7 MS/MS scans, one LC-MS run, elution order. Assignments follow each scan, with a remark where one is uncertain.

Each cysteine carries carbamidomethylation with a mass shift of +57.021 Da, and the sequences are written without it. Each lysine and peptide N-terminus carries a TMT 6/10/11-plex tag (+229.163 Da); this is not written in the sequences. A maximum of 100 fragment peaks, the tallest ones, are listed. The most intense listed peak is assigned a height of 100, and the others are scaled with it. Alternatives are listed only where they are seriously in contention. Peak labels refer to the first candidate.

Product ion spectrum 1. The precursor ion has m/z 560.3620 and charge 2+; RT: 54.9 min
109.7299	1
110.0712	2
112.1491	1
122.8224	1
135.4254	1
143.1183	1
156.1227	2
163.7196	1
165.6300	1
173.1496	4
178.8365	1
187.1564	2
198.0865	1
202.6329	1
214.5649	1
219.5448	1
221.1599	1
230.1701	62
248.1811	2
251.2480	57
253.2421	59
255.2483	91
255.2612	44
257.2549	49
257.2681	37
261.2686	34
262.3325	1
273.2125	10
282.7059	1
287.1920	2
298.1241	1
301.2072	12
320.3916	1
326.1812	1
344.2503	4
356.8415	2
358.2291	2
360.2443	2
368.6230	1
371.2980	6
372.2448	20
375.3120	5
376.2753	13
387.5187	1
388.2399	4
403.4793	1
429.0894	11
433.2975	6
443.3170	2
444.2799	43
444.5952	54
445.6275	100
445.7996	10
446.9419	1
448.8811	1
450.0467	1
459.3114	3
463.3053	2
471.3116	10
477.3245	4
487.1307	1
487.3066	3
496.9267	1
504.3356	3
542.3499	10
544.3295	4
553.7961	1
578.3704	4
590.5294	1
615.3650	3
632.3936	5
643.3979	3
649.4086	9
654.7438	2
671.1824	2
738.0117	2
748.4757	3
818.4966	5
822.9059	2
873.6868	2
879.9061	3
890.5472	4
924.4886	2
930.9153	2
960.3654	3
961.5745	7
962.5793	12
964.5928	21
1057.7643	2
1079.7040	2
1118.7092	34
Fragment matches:
- y1, 376.2753
- y2, 477.3245
- y3, 578.3704
- y4, 649.4086
- y5, 748.4757
- b1, 301.2072
- b2, 372.2448
- b3, 471.3116
- b4, 542.3499
- b5, 643.3979
- y2-H2O, 459.3114
- a1, 273.2125
- a2, 344.2503
- a3, 443.3170
- cleaved tag, 230.1701
Best candidate: AAVATTK
Estimated probability: 0.90
Not ruled out: -
Mods: only the fixed ones | Elemental formula: C44[13C]8H92N10[15N]2O14 | Backbone bonds with an ion: 6 of 6 | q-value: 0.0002
Probably co-isolated: ASVGAAGK [z=2] - b2 388.2399, y2 433.2975, b3 487.3066, y3 504.3356, b4 544.3295, b5 615.3650, y5 632.3936, y7 818.4966

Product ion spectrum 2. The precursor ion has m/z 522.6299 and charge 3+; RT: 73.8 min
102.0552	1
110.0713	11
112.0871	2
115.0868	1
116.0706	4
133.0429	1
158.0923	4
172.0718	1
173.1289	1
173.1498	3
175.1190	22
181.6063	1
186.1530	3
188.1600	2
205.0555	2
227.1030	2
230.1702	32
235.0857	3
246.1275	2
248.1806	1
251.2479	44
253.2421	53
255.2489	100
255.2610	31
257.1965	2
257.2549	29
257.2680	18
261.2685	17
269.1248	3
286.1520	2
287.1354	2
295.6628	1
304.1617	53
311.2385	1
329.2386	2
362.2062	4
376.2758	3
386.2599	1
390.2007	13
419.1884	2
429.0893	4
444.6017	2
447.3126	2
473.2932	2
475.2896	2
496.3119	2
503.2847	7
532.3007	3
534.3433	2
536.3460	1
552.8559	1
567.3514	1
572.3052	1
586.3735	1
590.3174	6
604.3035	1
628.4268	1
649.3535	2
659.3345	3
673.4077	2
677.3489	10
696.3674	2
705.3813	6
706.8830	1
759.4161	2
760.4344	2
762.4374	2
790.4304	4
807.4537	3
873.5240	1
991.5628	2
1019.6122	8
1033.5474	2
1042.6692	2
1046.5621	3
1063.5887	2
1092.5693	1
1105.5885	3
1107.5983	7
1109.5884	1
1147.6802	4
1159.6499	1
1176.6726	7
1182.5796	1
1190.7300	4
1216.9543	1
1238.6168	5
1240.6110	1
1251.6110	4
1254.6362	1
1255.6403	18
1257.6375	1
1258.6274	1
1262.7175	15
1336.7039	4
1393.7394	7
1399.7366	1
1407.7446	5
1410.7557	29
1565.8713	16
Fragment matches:
- y1, 175.1190
- y2, 304.1617
- y3, 419.1884
- y7, 1063.5887
- y7++, 532.3007
- y8, 1176.6726
- b1, 390.2007
- b2, 503.2847
- b3, 590.3174
- b4, 677.3489
- b5, 790.4304
- b6, 1147.6802
- b7, 1262.7175
- y1-NH3, 158.0923
- y2-H2O, 286.1520
- y2-NH3, 287.1354
- y4-NH3, 759.4161
- y7-NH3, 1046.5621
- y8-NH3, 1159.6499
- b3-H2O, 572.3052
- b4-H2O, 659.3345
- a1, 362.2062
- a2, 475.2896
- a4, 649.3535
- a5, 762.4374
- prec, 1565.8713
- internal LKD, 586.3735
- internal SLKD, 673.4077
- immonium E, 102.0552
- immonium R-NH3, 112.0871
- immonium C(cam), 133.0429
- cleaved tag, 230.1702
Best candidate: CLSSLKDER
Estimated probability: 0.99
Not ruled out: -
Mods: only the fixed ones | Elemental formula: C60[13C]8H118N16[15N]2O21S | Backbone bonds with an ion: 8 of 8 | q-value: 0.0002

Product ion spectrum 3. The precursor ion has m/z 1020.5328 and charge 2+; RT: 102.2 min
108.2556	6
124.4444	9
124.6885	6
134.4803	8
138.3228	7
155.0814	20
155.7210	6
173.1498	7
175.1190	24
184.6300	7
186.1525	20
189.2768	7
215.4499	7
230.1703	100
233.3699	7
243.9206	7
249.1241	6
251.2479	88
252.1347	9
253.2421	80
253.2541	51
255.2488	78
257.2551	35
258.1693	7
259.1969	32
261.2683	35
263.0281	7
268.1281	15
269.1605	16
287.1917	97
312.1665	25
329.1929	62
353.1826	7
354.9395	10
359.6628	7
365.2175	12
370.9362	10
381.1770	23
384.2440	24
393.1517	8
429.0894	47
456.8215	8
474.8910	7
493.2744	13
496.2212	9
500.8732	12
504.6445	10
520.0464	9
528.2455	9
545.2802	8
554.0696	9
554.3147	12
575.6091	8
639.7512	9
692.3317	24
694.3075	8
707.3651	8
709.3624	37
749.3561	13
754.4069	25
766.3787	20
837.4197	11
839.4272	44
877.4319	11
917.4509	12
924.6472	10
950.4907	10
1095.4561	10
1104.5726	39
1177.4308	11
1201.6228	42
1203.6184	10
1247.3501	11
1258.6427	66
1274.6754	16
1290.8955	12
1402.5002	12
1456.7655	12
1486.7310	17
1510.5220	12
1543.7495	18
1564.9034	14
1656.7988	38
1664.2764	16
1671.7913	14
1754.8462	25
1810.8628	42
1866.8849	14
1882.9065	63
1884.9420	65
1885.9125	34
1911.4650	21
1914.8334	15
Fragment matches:
- y1, 175.1190
- y3, 329.1929
- y7, 709.3624
- y8, 766.3787
- y9, 837.4197
- y10, 950.4907
- y12, 1104.5726
- y13, 1201.6228
- y14, 1258.6427
- y16, 1486.7310
- y17, 1543.7495
- y18, 1656.7988
- y19++, 877.4319
- b1, 287.1917
- b2, 384.2440
- b4, 554.3147
- b7, 839.4272
- b11, 1203.6184
- b12, 1274.6754
- y3-NH3, 312.1665
- y7-NH3, 692.3317
- y8-NH3, 749.3561
- a1, 259.1969
- internal GPP, 252.1347
- internal PP(ox)G, 268.1281
- internal PPGL, 365.2175
- internal PPGE, 381.1770
- internal PPGLAG, 493.2744
- internal PP(ox)GPM, 496.2212
- cleaved tag, 230.1703
Best candidate: GPP(ox)GPMGPPGLAGPPGEPGR
Estimated probability: 0.75
Not ruled out: GPPGPM(ox)GPPGLAGPPGEPGR, 0.25

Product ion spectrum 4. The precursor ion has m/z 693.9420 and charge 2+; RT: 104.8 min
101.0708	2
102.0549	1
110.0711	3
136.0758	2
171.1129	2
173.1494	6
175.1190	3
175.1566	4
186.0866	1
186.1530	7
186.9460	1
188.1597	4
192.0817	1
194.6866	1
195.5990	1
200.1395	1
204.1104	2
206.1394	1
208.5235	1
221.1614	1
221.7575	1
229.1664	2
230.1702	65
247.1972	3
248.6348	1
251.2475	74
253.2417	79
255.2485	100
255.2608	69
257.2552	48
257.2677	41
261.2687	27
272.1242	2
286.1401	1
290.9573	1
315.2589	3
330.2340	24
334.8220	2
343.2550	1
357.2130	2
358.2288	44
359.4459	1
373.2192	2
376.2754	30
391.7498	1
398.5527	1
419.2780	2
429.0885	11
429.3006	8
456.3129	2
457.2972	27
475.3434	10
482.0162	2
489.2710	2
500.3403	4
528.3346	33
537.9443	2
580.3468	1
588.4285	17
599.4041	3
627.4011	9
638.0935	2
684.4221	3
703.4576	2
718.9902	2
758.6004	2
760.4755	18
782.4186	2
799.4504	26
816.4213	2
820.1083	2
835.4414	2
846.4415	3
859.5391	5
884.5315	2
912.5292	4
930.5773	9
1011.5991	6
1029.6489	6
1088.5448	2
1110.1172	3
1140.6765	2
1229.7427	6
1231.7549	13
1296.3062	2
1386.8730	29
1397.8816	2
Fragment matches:
- y1, 376.2754
- y2, 475.3434
- y3, 588.4285
- y4, 703.4576
- y5, 760.4755
- y6, 859.5391
- y7, 930.5773
- y8, 1029.6489
- b1, 358.2288
- b2, 457.2972
- b3, 528.3346
- b4, 627.4011
- b5, 684.4221
- b6, 799.4504
- b7, 912.5292
- b8, 1011.5991
- b6-NH3, 782.4186
- a1, 330.2340
- a2, 429.3006
- a3, 500.3403
- a4, 599.4041
- prec, 1386.8730
- internal VGD, 272.1242
- internal GDL, 286.1401
- immonium Q, 101.0708
- cleaved tag, 230.1702
Best candidate: QVAVGDLVK
Estimated probability: 0.99
Not ruled out: -
Mods: only the fixed ones | Elemental formula: C57[13C]8H113N13[15N]2O17 | Backbone bonds with an ion: 8 of 8 | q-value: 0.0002

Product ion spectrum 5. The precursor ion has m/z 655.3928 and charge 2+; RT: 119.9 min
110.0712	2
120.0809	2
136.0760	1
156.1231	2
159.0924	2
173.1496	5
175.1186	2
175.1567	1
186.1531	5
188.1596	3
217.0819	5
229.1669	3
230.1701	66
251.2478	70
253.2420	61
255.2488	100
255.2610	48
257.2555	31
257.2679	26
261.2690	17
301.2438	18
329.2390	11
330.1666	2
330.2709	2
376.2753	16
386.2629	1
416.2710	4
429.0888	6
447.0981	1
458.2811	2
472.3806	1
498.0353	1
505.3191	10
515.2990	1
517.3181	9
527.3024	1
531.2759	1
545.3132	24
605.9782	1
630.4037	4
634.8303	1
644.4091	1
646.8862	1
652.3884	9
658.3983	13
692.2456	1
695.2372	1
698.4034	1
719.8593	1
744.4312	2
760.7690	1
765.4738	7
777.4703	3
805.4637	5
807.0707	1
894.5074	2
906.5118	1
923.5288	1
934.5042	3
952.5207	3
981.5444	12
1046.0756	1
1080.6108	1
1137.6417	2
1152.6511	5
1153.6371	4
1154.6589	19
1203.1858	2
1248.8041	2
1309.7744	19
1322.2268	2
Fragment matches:
- y1, 376.2753
- y2, 505.3191
- y3, 652.3884
- y4, 765.4738
- y5, 894.5074
- y6, 981.5444
- b1, 329.2390
- b2, 416.2710
- b3, 545.3132
- b4, 658.3983
- b5, 805.4637
- b6, 934.5042
- b3-H2O, 527.3024
- a1, 301.2438
- a3, 517.3181
- a4, 630.4037
- a5, 777.4703
- a6, 906.5118
- prec-NH3++, 646.8862
- prec, 1309.7744
- internal SEL, 330.1666
- immonium F, 120.0809
- cleaved tag, 230.1701
Best candidate: VSELFEK
Estimated probability: 0.99
Not ruled out: -
Mods: only the fixed ones | Elemental formula: C55[13C]8H102N10[15N]2O17 | Backbone bonds with an ion: 6 of 6 | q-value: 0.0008

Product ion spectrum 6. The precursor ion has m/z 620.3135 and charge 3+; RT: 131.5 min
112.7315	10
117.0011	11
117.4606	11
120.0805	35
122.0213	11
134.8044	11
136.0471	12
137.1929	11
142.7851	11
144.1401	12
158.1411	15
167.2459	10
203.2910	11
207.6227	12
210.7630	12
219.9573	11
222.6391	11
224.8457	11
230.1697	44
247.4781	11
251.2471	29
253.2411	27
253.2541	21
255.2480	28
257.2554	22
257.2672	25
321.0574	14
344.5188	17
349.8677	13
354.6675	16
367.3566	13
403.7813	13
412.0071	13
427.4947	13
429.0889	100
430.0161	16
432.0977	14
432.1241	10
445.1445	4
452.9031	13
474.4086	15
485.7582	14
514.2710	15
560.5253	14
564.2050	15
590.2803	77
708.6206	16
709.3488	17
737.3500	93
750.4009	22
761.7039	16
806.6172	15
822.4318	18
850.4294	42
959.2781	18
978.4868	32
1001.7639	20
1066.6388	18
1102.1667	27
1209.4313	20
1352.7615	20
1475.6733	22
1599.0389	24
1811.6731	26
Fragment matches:
- y5, 750.4009
- b3, 590.2803
- b4, 737.3500
- b5, 850.4294
- b6, 978.4868
- a4, 709.3488
- a5, 822.4318
- immonium F, 120.0805
- cleaved tag, 230.1697
Best candidate: AECFIQMGEMGK
Estimated probability: 0.90
Not ruled out: -
Mods: only the fixed ones | Elemental formula: C74[13C]8H133N17[15N]2O23S3 | Backbone bonds with an ion: 5 of 11 | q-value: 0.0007

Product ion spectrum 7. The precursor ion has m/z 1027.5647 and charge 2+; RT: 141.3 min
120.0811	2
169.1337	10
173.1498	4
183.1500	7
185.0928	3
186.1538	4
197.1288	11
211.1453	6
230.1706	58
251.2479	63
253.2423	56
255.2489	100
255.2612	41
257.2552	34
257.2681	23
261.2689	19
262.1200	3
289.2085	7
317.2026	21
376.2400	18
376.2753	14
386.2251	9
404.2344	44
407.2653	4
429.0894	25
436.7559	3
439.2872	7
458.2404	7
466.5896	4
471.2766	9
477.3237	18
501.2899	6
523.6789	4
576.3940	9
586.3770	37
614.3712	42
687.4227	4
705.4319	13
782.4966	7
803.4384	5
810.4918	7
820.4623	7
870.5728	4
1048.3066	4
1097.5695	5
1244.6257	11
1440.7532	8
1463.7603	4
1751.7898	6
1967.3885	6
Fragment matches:
- y1, 376.2753
- y2, 477.3237
- y3, 576.3940
- y4, 705.4319
- y5, 820.4623
- y7, 1097.5695
- y8, 1244.6257
- y10, 1440.7532
- b1, 317.2026
- b2, 404.2344
- b3, 501.2899
- b4, 614.3712
- b6, 810.4918
- y4-H2O, 687.4227
- y5-NH3, 803.4384
- b2-H2O, 386.2251
- a1, 289.2085
- a2, 376.2400
- a4, 586.3770
- a6, 782.4966
- internal PLPV, 407.2653
- internal PVFN, 458.2404
- immonium F, 120.0811
- cleaved tag, 230.1706
Best candidate: SSPLPVFNYDEVTK
Estimated probability: 0.99
Not ruled out: -
Mods: only the fixed ones | Elemental formula: C89[13C]8H150N18[15N]2O28 | Backbone bonds with an ion: 11 of 13 | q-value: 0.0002

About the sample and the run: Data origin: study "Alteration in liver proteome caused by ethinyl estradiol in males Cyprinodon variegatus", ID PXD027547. The material is from Cyprinodon variegatus. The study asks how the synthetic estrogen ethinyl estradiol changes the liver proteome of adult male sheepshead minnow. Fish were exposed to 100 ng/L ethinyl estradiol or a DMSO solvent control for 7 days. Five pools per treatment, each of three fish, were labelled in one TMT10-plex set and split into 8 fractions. Recorded for this sample: run type: fraction series; material: liver; sex: male; TMT mix: 5 ethinyl estradiol 100 ng/L pools and 5 solvent control (DMSO) pools; time: 7 days exposure. Protease: trypsin. Measured on LTQ Orbitrap Elite.